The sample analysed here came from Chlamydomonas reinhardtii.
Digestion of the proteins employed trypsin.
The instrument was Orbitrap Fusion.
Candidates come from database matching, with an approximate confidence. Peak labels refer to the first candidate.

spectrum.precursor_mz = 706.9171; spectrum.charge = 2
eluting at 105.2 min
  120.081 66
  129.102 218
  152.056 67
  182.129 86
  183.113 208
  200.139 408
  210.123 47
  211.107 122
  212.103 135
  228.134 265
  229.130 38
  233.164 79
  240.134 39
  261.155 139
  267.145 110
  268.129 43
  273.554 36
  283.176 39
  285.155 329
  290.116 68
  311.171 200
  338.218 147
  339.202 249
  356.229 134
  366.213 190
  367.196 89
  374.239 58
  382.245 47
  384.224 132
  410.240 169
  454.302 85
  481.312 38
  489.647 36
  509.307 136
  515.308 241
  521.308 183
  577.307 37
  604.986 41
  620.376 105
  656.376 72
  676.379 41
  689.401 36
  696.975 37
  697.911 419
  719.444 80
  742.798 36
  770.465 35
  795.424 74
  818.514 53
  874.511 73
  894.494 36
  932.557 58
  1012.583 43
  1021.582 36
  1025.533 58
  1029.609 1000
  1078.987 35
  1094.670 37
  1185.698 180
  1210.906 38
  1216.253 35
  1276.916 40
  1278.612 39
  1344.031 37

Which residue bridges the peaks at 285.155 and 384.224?
The two peaks differ by 99.069; this matches valine (V), residue mass 99.068.

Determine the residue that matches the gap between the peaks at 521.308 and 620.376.
The interval measures 99.068 and matches valine (V), residue mass 99.068.

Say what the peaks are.
120.08 → imm. F
129.10 → y1-18
200.14 → a2
210.12 → b2-18
211.11 → b2-17
212.10 → internal-PN
228.13 → b2
261.16 → y2
267.15 → b3-18
268.13 → b3-17
285.16 → b3
311.17 → internal-VPN
356.23 → y3-18
366.21 → b4-18
367.20 → b4-17
374.24 → y3
384.22 → b4
410.24 → internal-VPNV
509.31 → internal-PNVVV
515.31 → y9^2+
521.31 → y4
577.31 → b6-18
620.38 → y5
656.38 → internal-PNVVVF
676.38 → b7-18
697.91 → p-18^2+
719.44 → y6
818.51 → y7
874.51 → b9-18
932.56 → y8
1012.58 → y9-17
1021.58 → b10-18
1029.61 → y9
1185.70 → y11

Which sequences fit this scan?
QVGVPNVVVFLNK - 0.99